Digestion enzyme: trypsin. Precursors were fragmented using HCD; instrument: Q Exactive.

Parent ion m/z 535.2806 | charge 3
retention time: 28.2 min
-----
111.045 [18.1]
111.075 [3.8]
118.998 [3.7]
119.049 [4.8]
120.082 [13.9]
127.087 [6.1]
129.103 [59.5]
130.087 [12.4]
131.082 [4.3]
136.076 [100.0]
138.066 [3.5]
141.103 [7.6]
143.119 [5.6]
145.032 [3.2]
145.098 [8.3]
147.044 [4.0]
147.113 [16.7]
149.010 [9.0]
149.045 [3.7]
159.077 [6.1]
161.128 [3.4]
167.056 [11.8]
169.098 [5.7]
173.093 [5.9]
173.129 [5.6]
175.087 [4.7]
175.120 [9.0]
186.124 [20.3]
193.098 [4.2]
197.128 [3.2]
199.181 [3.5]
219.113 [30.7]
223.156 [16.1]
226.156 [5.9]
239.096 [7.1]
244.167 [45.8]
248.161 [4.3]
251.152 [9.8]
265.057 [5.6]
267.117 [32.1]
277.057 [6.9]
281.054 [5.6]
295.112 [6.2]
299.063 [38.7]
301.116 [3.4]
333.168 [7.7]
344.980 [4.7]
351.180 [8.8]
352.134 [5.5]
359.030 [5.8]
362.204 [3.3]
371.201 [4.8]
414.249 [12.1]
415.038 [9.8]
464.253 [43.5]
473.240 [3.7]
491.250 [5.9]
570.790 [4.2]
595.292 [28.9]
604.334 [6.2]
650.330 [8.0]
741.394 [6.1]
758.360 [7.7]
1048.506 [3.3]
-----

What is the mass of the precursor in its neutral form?
Result 1602.820 Da; calc: (m/z − 1.00728) × 3.

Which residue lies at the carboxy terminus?
Lysine [K].

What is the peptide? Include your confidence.
NVHIGENVHIENTK [near certain, 99%]

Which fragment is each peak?
147.113: y1+ +K, 248.161: y2+ +T, 362.204: y3+ +N, 491.250: y4+ +E, 604.334: y5+ +I, 741.394: y6+ +H, 371.201: y6++, 570.790: y10++, 351.180: b3+ +NVH, 650.330: b6+ +IGE, 129.103: y1-H2O+, 130.087: y1-NH3+, 173.093: y3-NH3++, 473.240: y4-H2O+, 333.168: b3-H2O+, 186.124: a2+, 301.116: GEN internal

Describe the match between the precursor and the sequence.
The m/z calculates to 535.2777, so the error is +5.3 ppm.

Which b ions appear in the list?
b3 and b6.